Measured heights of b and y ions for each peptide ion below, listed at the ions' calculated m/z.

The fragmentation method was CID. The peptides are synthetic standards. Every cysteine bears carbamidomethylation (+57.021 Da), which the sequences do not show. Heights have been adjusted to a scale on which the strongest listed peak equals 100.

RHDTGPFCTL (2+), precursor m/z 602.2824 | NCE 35
233.1496 [17] "y(2)"
284.1353 [13] "b(5)++"
294.1673 [14] "b(2)"
332.6617 [4] "b(6)++"
393.1802 [16] "y(3)"
406.1959 [24] "b(7)++"
409.1942 [23] "b(3)"
486.2112 [76] "b(8)++"
510.2419 [24] "b(4)"
524.2318 [3] "y(9)++"
536.7351 [100] "b(9)++"
540.2487 [13] "y(4)"
567.2634 [26] "b(5)"
637.3014 [13] "y(5)"
664.3162 [7] "b(6)"
694.3229 [16] "y(6)"
795.3705 [15] "y(7)"
811.3846 [70] "b(7)"
910.3975 [13] "y(8)"
971.4152 [30] "b(8)"
1047.4564 [1] "y(9)"
1072.4629 [2] "b(9)"

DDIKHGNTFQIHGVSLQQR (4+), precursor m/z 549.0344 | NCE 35
175.1190 [3] "y(1)"
216.1217 [2] "y(3)++"
231.0612 [9] "b(2)"
236.6237 [1] "b(4)++"
272.6637 [1] "y(4)++"
294.4753 [1] "b(8)+++"
303.1775 [7] "y(2)"
305.1532 [4] "b(5)++"
316.1797 [4] "y(5)++"
343.4980 [2] "b(9)+++"
344.1452 [2] "b(3)"
346.5332 [3] "y(9)+++"
386.1842 [2] "b(10)+++"
389.2194 [2] "y(10)+++"
390.6854 [11] "b(7)++"
394.2247 [4] "y(7)++"
423.8789 [5] "b(11)+++"
431.2361 [19] "y(3)"
438.2422 [4] "y(11)+++"
441.2092 [3] "b(8)++"
462.7541 [19] "y(8)++"
469.5652 [31] "b(12)+++"
471.9247 [6] "y(12)+++"
472.2402 [6] "b(4)"
488.5724 [31] "b(13)+++"
514.7434 [5] "b(9)++"
519.2961 [20] "y(9)++"
521.5952 [41] "b(14)+++"
544.3202 [10] "y(4)"
574.6325 [57] "y(15)+++"
578.7727 [17] "b(10)++"
583.3254 [20] "y(10)++"
588.3005 [5] "b(16)+++"
609.2991 [8] "b(5)"
617.3309 [64] "y(16)+++"
631.3522 [48] "y(5)"
635.3148 [16] "b(11)++"
655.0255 [80] "y(17)+++"
656.8597 [40] "y(11)++"
666.3206 [14] "b(6)"
673.6729 [26] "b(18)+++"
693.3679 [100] "y(18)+++"
703.8442 [13] "b(12)++"
707.3835 [41] "y(12)++"
730.4206 [16] "y(6)"
732.3549 [5] "b(13)++"
764.4050 [10] "y(13)++"
780.3635 [5] "b(7)"
781.8892 [6] "b(14)++"
787.4421 [43] "y(7)"
792.9157 [17] "y(14)++"
825.4052 [5] "b(15)++"
861.4451 [16] "y(15)++"
881.4112 [1] "b(8)"
881.9472 [4] "b(16)++"
924.5010 [6] "y(8)"
925.4926 [3] "y(16)++"
982.0347 [1] "y(17)++"
1010.0058 [1] "b(18)++"
1028.4796 [1] "b(9)"
1037.5851 [1] "y(9)"
1039.5481 [1] "y(18)++"
1156.5382 [1] "b(10)"
1165.6437 [1] "y(10)"
1269.6222 [1] "b(11)"

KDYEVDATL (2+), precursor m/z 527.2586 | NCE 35
233.1496 [15] "y(2)"
244.1292 [1] "b(2)"
304.1867 [3] "y(3)"
318.1554 [1] "b(5)++"
407.1925 [2] "b(3)"
411.1874 [4] "b(7)++"
419.2137 [29] "y(4)"
461.7113 [42] "b(8)++"
518.2820 [100] "y(5)"
536.2351 [7] "b(4)"
635.3035 [61] "b(5)"
647.3246 [2] "y(6)"
750.3304 [10] "b(6)"
810.3880 [1] "y(7)"
821.3676 [33] "b(7)"
922.4153 [60] "b(8)"
925.4149 [1] "y(8)"

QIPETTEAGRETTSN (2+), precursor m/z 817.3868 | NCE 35
242.1499 [1] "b(2)"
321.1405 [1] "y(3)"
339.2027 [1] "b(3)"
418.1989 [1] "y(8)++"
422.1881 [1] "y(4)"
468.2453 [1] "b(4)"
533.2440 [1] "y(10)++"
542.2751 [1] "b(10)++"
551.2308 [1] "y(5)"
569.2930 [1] "b(5)"
583.7678 [1] "y(11)++"
657.3203 [3] "b(12)++"
670.3406 [2] "b(6)"
696.8155 [100] "y(13)++"
707.3318 [3] "y(6)"
707.8441 [3] "b(13)++"
751.3601 [5] "b(14)++"
753.3575 [2] "y(14)++"
764.3533 [8] "y(7)"
799.3832 [18] "b(7)"
835.3904 [6] "y(8)"
870.4203 [2] "b(8)"
927.4418 [1] "b(9)"
964.4330 [4] "y(9)"
1065.4807 [3] "y(10)"
1083.5430 [2] "b(10)"
1166.5284 [4] "y(11)"
1212.5854 [1] "b(11)"
1295.5709 [1] "y(12)"
1313.6332 [2] "b(12)"
1392.6238 [20] "y(13)"
1414.6809 [1] "b(13)"
1501.7129 [1] "b(14)"
1505.7078 [1] "y(14)"

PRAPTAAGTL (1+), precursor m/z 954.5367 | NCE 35
290.1711 [2] "y(3)"
325.1983 [38] "b(3)"
361.2082 [3] "y(4)"
422.2510 [4] "b(4)"
432.2453 [3] "y(5)"
523.2987 [24] "b(5)"
533.2930 [15] "y(6)"
594.3358 [68] "b(6)"
630.3457 [100] "y(7)"
665.3729 [75] "b(7)"
701.3828 [87] "y(8)"
722.3944 [45] "b(8)"
823.4421 [79] "b(9)"
857.4839 [59] "y(9)"